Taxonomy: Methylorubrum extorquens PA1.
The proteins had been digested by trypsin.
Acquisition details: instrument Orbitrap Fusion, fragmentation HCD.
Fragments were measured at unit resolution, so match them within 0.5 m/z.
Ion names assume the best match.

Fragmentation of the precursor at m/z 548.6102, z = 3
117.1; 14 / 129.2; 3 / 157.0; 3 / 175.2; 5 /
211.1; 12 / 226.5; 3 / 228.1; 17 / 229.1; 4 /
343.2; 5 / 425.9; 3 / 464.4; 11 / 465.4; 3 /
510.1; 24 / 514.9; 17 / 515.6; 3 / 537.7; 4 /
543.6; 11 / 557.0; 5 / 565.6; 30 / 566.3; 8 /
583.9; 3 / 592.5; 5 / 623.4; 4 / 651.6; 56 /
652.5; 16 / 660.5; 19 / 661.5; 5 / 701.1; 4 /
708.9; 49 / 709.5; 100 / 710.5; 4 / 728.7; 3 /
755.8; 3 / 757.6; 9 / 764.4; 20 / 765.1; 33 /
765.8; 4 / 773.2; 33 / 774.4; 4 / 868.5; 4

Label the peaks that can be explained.
175.2	y1
464.4	y4
660.5	y6
514.9	y9²⁺
565.6	y10²⁺
651.6	y12²⁺
708.9	y13²⁺
773.2	y14²⁺
228.1	b2
343.2	b3
757.6	y7-H2O
211.1	b2-NH3
465.4	y4 isotope
661.5	y6 isotope

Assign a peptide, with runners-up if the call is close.
VQDGDTPRDPVAFAR
Assignment confidence: 0.99

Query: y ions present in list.
y1, y4, y6, y9, y10, y12, y13 and y14.

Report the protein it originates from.
Chaperone protein HtpG (htpG, A9W1H7), residues 595 to 609.

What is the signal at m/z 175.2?
That peak, m/z 175.2, is y1: the last residue (R), charge 1+.

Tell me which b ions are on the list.
b2 and b3.